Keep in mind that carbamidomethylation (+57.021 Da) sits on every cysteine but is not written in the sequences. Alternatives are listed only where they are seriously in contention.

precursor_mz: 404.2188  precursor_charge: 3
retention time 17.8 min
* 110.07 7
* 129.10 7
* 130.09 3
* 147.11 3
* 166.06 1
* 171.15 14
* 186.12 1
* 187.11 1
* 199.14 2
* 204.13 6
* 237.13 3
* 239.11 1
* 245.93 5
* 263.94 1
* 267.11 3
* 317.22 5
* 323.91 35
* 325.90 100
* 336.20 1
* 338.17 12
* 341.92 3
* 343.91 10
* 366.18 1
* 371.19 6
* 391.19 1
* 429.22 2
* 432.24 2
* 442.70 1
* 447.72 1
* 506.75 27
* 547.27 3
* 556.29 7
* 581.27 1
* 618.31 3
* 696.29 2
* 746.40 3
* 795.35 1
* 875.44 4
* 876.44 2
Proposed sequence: VVHEKADDLGK
How sure: 0.99
Next best: none
Modifications: none
Chemical formula: C52H87N15O18
Error: -0.6 ppm
Matched intensity: 41%
Protein match: Superoxide dismutase [Cu-Zn] (SOD1, P00441)
Organism: Homo sapiens
Measured neutral mass: 1209.635 Da
Residues the ladder does not order: none
Fragment ions: [(110.07, "immonium H"), (129.10, "y1-H2O"), (130.09, "y1-NH3"), (147.11, "y1"), (171.15, "a2"), (186.12, "y2-H2O"), (187.11, "y2-NH3"), (199.14, "b2"), (204.13, "y2"), (317.22, "y3"), (336.20, "b3"), (338.17, "y9+++"), (366.18, "internal VHE"), (371.19, "y10+++"), (429.22, "y8-H2O++"), (432.24, "y4"), (447.72, "b8++"), (506.75, "y9++"), (547.27, "y5"), (556.29, "y10++"), (618.31, "y6"), (746.40, "y7"), (875.44, "y8")]

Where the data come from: Taxonomy: Homo sapiens. Fragmentation was carried out by HCD.